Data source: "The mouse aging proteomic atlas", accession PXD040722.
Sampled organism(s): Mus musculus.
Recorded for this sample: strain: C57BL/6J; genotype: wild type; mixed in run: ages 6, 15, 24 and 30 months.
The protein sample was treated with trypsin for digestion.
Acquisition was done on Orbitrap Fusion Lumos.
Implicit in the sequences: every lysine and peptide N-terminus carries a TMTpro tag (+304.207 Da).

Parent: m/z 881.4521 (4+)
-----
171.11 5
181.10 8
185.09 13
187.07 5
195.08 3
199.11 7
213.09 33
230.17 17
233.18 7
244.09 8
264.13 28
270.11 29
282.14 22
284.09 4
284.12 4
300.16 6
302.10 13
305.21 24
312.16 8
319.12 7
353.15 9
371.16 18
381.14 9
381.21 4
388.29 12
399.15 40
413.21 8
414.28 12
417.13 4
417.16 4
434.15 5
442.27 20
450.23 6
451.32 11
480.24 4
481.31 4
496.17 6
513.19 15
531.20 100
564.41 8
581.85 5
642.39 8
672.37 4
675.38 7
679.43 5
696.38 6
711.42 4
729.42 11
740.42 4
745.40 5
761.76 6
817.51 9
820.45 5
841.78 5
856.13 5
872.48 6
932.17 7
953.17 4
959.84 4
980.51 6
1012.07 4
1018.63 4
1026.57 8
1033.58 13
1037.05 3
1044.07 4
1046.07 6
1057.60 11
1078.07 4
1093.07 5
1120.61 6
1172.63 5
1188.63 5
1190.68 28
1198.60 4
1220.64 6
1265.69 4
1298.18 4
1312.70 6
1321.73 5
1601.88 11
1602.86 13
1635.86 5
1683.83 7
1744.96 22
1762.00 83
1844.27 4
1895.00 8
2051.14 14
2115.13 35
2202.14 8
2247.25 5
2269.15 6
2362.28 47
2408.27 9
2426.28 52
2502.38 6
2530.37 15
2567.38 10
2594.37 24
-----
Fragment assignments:
| m/z | ion |
|---|---|
| 319.12 | y3 +GEN |
| 434.15 | y4 +D |
| 531.20 | y5 +P |
| 442.27 | b1 +H |
| 481.31 | b3++ +SK |
| 1018.63 | b4 +G |
| 1190.68 | b6 +GD |
| 2115.13 | b11 |
| 2426.28 | b14 +PVD |
| 841.78 | b15+++ +P |
| 2594.37 | b16 +A |
| 244.09 | y2-H2O |
| 302.10 | y3-NH3 |
| 417.13 | y4-NH3 |
| 513.19 | y5-H2O |
| 2051.14 | b11-CH4SO |
| 2247.25 | b13-CH4SO |
| 2362.28 | b14-CH4SO |
| 2408.27 | b14-H2O |
| 2530.37 | b16-CH4SO |
| 414.28 | a1 |
| 270.11 | int. PDG |
| 282.14 | int. PTT-H2O |
| 284.12 | int. DPA |
| 300.16 | int. PTT |
| 312.16 | int. PVD |
| 399.15 | int. PDGE |
| 480.24 | int. PVDPA |
| 305.21 | tag ion |
ID: HSKGGDM(+15.99)SEEKPVDPAPTTVPDGEN (confidence 75%) or HSKGGDMSEEKP(+15.99)VDPAPTTVPDGEN (confidence 10%) or anything else (confidence 15%)
The fragments leave the site open.
Protein match: Thioredoxin-related transmembrane protein 2 (Tmx2, Q9D710)